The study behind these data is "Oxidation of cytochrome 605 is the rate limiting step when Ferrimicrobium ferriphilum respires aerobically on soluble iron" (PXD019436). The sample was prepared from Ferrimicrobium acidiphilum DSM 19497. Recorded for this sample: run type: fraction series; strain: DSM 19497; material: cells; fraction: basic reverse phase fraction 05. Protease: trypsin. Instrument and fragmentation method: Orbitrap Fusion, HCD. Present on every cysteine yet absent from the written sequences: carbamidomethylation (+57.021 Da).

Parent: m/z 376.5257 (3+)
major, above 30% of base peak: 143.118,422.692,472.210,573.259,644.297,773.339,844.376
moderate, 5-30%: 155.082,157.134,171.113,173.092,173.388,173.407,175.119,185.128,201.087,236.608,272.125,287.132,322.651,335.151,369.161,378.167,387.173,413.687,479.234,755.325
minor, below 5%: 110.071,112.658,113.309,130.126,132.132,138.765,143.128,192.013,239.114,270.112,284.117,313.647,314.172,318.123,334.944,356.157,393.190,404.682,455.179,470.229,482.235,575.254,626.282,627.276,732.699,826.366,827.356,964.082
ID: GIIAEATHCR
Match confidence: 99%
Could also be: nothing close
PTMs: only the fixed ones | Chemical formula: C46H78N16O15S | Cleavages seen: 8 of 9 | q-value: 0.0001 | Protein's organism: Ferrimicrobium acidiphilum | Residues whose order the peaks leave open: G1-I2
Interpreted peaks: 110.071 immonium H, 143.118 a2, 155.082 int AT-H2O, 157.134 int IA-CO, 171.113 b2, 173.092 int AT, 175.119 y1, 185.128 int IA, 201.087 int AE, 236.608 y3 2+, 239.114 int TH, 272.125 int AEA, 287.132 y4 2+, 313.647 y5-H2O 2+, 314.172 int IAE, 318.123 y2-NH3, 322.651 y5 2+, 335.151 y2, 378.167 y6-H2O 2+, 387.173 y6 2+, 413.687 y7-H2O 2+, 422.692 y7 2+, 455.179 y3-NH3, 470.229 y8-H2O 2+, 472.210 y3, 479.234 y8 2+, 573.259 y4, 626.282 y5-H2O, 644.297 y5, 755.325 y6-H2O, 773.339 y6, 826.366 y7-H2O, 827.356 y7-NH3, 844.376 y7